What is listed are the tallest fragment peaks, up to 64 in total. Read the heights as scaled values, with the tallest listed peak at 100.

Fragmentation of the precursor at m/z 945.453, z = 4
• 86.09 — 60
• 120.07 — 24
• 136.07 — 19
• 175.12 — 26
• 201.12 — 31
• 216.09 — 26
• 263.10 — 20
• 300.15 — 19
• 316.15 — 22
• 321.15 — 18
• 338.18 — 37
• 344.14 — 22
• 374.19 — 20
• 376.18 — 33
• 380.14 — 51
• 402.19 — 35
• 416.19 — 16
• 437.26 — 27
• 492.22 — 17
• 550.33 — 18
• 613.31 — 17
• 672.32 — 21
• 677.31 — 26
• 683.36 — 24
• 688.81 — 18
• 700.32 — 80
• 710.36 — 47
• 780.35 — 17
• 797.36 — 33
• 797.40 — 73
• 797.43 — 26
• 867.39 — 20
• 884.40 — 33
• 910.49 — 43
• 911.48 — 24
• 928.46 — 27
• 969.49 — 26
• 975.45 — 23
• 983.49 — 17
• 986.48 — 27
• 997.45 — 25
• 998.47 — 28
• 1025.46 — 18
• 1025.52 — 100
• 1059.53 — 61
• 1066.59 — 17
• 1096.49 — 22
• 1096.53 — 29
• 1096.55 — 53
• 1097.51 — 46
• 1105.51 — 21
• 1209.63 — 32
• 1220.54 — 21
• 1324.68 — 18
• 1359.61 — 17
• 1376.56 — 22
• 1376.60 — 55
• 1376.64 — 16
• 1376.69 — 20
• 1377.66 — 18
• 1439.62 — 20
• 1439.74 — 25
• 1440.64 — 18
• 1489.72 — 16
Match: RMNPNSPSITYDISQLFDFIDDLADLSC[+57.0215]LVYR
Certainty: near certain
Intensity explained: 57% | Bond coverage: 19 of 31 | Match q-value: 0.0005 | Protein's organism: Homo sapiens
Assignments: 175.12 [y1] | 216.09 [SQ internal] | 263.10 [FD internal] | 316.15 [DIS internal] | 321.15 [y2-NH3] | 338.18 [y2] | 374.19 [a3] | 376.18 [LFD internal] | 380.14 [TYD internal] | 402.19 [b3] | 437.26 [y3] | 550.33 [y4] | 613.31 [b5] | 672.32 [a6] | 677.31 [PSITYD internal] | 688.81 [b12^2] | 700.32 [b6] | 710.36 [y5] | 780.35 [b7-NH3] | 797.36 [b7] | 797.40 [y6] | 867.39 [b8-NH3] | 884.40 [b8] | 910.49 [y7] | 1025.52 [y8] | 1096.55 [y9] | 1105.51 [b19-NH3^2] | 1209.63 [y10] | 1324.68 [y11] | 1359.61 [b12-NH3] | 1376.64 [b12] | 1377.66 [b24^2] | 1439.74 [y12] | 1489.72 [b13]

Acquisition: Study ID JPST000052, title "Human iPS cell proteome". Sample source (organism): Homo sapiens. Sample conditions: strain: 201B7 (induced pluripotent stem cell line); material: cells. Protein digestion was performed with trypsin. The instrument used was TripleTOF 5600.